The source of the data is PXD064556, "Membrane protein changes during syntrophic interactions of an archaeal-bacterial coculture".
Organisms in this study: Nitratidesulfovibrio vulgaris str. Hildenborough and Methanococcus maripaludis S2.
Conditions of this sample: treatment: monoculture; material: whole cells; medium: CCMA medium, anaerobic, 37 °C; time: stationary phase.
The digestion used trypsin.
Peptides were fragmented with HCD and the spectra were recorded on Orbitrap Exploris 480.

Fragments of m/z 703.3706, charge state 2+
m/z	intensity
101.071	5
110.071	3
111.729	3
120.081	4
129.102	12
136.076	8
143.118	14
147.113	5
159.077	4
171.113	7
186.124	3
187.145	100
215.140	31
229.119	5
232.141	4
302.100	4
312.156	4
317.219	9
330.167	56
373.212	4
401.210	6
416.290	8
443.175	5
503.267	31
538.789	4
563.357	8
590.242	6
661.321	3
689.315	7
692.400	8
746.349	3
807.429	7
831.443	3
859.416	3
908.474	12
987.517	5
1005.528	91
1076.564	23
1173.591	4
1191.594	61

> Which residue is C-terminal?
K (lysine).

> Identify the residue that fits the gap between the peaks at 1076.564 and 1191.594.
The observed gap, 115.030, agrees with the residue mass of aspartate (D), 115.027.

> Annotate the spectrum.
147.113 -> y1 +K, 317.219 -> y3 +GL, 416.290 -> y4 +V, 563.357 -> y5 +F, 692.400 -> y6 +E, 807.429 -> y7 +D, 908.474 -> y8 +T, 1005.528 -> y9 +P, 503.267 -> y9 2+, 1076.564 -> y10 +A, 538.789 -> y10 2+, 1191.594 -> y11 +D, 215.140 -> b2 +TL, 330.167 -> b3 +D, 129.102 -> y1-H2O, 987.517 -> y9-H2O, 1173.591 -> y11-H2O, 312.156 -> b3-H2O, 187.145 -> a2, 143.118 -> internal-GL-CO, 171.113 -> internal-GL, 229.119 -> internal-LD, 443.175 -> internal-PTDE, 689.315 -> internal-PTDEFV, 120.081 -> Imm-F

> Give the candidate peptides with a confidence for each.
* TLDAPTDEFVGLK | firm

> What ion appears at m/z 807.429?
m/z 807.429: y7, the last 7 residues (DEFVGLK), charge 1+.

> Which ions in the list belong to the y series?
y1, y3, y4, y5, y6, y7, y8, y9, y10 and y11.

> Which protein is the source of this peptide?
Phosphoenolpyruvate synthase (ppsA, Q6LY97, Methanococcus maripaludis), residues 539 to 551.